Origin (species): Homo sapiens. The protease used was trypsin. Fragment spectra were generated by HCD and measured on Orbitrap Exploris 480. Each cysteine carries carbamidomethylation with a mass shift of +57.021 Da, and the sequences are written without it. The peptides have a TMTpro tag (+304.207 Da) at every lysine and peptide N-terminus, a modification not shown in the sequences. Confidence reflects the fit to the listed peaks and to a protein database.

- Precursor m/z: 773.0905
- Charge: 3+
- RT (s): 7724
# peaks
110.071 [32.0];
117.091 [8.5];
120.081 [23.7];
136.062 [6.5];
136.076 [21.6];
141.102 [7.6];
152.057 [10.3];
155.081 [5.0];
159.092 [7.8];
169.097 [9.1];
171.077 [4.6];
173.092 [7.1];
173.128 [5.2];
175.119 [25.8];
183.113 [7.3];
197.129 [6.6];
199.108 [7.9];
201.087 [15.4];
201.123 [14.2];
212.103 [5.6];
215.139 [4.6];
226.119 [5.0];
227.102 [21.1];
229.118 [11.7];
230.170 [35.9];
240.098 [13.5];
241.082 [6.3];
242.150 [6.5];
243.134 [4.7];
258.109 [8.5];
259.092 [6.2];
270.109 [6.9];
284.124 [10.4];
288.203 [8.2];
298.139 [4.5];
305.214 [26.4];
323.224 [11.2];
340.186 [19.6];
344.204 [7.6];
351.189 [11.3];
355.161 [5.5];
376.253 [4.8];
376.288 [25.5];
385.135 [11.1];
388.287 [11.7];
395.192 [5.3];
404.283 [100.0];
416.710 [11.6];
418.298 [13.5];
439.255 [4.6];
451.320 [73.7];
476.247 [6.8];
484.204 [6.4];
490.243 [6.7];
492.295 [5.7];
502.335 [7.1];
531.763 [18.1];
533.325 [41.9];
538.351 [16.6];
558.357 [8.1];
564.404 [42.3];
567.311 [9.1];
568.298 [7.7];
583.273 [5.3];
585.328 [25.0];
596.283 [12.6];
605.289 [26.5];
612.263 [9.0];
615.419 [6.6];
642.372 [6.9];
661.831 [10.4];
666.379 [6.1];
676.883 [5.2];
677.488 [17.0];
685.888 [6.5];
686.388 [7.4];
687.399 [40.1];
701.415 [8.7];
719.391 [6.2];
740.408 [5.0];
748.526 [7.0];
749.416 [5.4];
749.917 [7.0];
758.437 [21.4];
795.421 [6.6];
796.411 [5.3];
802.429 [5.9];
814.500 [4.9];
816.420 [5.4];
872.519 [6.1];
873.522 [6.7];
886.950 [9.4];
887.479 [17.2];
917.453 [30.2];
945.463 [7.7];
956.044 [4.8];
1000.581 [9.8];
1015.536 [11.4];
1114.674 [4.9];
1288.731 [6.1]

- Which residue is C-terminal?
  R (arginine).

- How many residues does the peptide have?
  Residue count: 18.

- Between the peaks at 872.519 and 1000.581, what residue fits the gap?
  Gap of 128.062 observed, consistent with residue mass 128.059 for glutamine (Q).

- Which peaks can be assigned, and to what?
  175.12 is y_1, 288.20 is y_2, 502.34 is y_4, 615.42 is y_5, 872.52 is y_7, 1000.58 is y_8, 418.30 is b_1, 533.33 is b_2, 687.40 is b_4, 802.43 is b_5, 917.45 is b_6, 749.42 is y_13-H2O²⁺, 305.21 is intact tag, 749.92 is y_13-H2O²⁺ 13C, 873.52 is y_7 13C

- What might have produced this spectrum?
    LDPGDDISSLQQEITILR (99%)

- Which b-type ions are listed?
  b1, b2, b4, b5 and b6.

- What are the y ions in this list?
  y1, y2, y4, y5, y7 and y8.

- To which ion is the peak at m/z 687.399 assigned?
  For m/z 687.399, the assignment is b_4: the first 4 residues (LDPG), charge 1+.

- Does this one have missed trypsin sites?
  Zero missed sites.